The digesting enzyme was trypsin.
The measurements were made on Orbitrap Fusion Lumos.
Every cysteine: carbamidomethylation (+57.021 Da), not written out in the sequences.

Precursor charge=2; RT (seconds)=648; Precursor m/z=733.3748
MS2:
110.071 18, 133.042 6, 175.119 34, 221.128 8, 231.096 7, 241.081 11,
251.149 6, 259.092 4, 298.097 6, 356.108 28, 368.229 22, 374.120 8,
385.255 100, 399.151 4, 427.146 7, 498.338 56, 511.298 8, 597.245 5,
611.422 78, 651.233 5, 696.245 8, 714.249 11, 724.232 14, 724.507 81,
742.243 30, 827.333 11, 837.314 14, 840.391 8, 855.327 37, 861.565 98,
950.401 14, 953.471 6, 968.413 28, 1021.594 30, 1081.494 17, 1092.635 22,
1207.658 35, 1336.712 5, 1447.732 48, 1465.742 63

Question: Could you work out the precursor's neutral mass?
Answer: Neutral mass = 2 × (m/z − 1.00728) = 1464.735 Da.

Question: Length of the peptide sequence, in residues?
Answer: A total of 12 residues.

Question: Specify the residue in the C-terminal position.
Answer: R, arginine.

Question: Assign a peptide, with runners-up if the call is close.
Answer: EEDACHLIIPLR (confident)

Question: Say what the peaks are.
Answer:
mz,ion
175.12,y1
385.26,y3
498.34,y4
611.42,y5
724.51,y6
861.57,y7
1021.59,y8
511.30,y8++
1092.64,y9
1207.66,y10
1336.71,y11
259.09,b2
374.12,b3
742.24,b6
855.33,b7
968.41,b8
1081.49,b9
368.23,y3-NH3
241.08,b2-H2O
356.11,b3-H2O
427.15,b4-H2O
724.23,b6-H2O
837.31,b7-H2O
950.40,b8-H2O
231.10,a2
714.25,a6
827.33,a7
1465.74,p
251.15,int. HL
298.10,int. CH
110.07,imm(H)
133.04,imm(C(cam))

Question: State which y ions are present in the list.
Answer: y1, y3, y4, y5, y6, y7, y8, y9, y10 and y11.

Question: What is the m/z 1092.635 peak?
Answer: The signal at m/z 1092.635 corresponds to y9, namely the last 9 residues (ACHLIIPLR), charge 1+.